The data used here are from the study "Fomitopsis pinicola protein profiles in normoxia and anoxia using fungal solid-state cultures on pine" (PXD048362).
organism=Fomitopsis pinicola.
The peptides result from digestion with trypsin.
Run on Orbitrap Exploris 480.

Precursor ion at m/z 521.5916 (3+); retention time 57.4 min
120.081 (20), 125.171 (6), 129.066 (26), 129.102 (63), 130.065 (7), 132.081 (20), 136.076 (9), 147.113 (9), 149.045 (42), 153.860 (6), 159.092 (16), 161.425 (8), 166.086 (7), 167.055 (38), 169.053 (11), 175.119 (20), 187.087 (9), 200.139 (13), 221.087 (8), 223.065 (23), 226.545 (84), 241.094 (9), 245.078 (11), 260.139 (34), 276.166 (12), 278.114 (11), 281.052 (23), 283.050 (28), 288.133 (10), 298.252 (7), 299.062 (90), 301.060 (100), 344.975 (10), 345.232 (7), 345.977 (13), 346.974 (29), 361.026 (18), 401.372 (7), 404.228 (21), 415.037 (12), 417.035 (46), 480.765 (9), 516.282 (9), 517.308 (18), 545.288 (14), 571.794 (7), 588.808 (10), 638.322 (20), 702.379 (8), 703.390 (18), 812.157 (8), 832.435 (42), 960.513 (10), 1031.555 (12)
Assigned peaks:
159.092  imm(W)
175.119  y1
260.139  a2
276.166  y2
288.133  b2
404.228  y3
480.765  y7^2
516.282  y8^2
517.308  y4
571.794  y9-18^2
638.322  y10^2
703.390  y5
832.435  y6
960.513  y7
1031.555  y8
Top hit: TWDEAKEWIQTR 0.99
Mods: none | Formula: C70H103N19O22 | Mass error: +0.3 ppm | Matched intensity: 23% | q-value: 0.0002 | Measured neutral mass: 1561.753 Da